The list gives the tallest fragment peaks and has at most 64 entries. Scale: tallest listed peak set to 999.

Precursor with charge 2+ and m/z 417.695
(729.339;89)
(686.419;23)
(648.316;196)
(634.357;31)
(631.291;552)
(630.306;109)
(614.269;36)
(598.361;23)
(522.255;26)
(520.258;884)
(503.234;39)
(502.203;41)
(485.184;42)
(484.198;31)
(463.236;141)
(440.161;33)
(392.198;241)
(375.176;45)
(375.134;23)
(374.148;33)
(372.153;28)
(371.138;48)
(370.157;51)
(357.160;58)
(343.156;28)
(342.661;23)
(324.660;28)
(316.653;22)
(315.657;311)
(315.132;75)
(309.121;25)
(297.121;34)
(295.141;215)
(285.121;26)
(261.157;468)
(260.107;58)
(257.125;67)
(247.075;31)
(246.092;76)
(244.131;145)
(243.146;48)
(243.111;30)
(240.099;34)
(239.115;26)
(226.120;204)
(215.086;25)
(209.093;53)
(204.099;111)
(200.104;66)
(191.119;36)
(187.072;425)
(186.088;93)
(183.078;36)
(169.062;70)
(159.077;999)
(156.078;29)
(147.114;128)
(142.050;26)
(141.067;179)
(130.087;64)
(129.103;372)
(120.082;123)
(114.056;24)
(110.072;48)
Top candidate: DAQGAMNK
How sure: 0.99
Not ruled out: none
Matched intensity: 70%
Taxon: Homo sapiens
Ion assignments: 129.103: y1-H2O, 130.087: y1-NH3, 147.114: y1, 159.077: a2, 169.062: b2-H2O, 186.088: QG internal, 187.072: b2, 200.104: AQ internal, 243.146: y2-H2O, 244.131: y2-NH3, 246.092: MN internal, 257.125: AQG internal, 260.107: GAM internal, 261.157: y2, 297.121: b3-H2O, 315.132: b3, 324.660: y6++, 372.153: b4, 374.148: GAMN internal, 375.176: y3-NH3, 392.198: y3, 463.236: y4, 503.234: y5-NH3, 520.258: y5, 631.291: y6-NH3, 648.316: y6

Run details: Organism of origin: Homo sapiens. How were the ions fragmented? By HCD.